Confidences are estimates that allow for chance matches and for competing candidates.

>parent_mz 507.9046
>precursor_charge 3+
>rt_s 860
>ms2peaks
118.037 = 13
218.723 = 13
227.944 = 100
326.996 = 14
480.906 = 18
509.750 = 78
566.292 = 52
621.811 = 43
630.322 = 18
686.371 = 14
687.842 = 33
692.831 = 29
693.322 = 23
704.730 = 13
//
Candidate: M(ox)DQITAQREEER
Estimated confidence: strong, 90%
Could also be: n/a
Mass error: +2.0 ppm
Share of listed intensity explained: 49%
Fragment matches: 509.750 = y8++, 566.292 = y9++, 621.811 = y10-NH3++, 630.322 = y10++, 687.842 = y11++

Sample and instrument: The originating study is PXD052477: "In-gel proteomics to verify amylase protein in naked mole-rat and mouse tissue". Organisms in this study: Mus musculus and Heterocephalus glaber. Experimental condition: extract: in-gel tryptic digest. Proteins were cut into peptides with trypsin. The fragmentation method was HCD, and the measurements were made on Orbitrap Exploris 480.